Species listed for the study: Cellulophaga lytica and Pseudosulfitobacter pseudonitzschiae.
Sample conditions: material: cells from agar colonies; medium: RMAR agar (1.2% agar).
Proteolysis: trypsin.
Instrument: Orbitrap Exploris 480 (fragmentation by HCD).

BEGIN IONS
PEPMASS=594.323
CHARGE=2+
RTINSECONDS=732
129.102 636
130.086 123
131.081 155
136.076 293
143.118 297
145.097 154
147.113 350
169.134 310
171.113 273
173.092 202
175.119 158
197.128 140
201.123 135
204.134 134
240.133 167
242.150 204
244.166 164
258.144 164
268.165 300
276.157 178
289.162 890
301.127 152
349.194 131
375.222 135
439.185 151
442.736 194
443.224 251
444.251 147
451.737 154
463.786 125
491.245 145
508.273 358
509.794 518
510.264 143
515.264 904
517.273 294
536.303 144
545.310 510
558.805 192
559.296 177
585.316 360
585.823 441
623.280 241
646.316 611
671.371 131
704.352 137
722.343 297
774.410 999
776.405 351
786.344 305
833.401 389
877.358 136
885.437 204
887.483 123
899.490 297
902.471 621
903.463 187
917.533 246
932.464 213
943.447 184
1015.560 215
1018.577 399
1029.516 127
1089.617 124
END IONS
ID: ATIQKELDNR
Confidence: 99%
Lower-ranked matches: none
Calculated mass: 1186.6306 Da
Share of listed intensity explained: 38%
Backbone bonds with an ion: 8 of 9
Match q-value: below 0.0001
Taxon: Cellulophaga lytica
Residues whose order the peaks leave open: L7-D8
Fragment matches:
a2: 145.097
b2: 173.092
y1: 175.119
b3-H2O: 268.165
y2: 289.162
y7-H2O++: 442.736
y7-NH3++: 443.224
y7++: 451.737
y4: 517.273
y9++: 558.805
precursor-H2O++: 585.316
precursor-H2O++ isotope: 585.823
y5: 646.316
b6: 671.371
y6: 774.410
y7-NH3: 885.437
b8: 899.490
y7: 902.471
y8: 1015.560
Likely interfering peptide: VATSDKIVVEK (2+), giving y1 147.113, b2 171.113, y2 276.157, y3 375.222, y8 917.533, y9 1018.577, y10 1089.617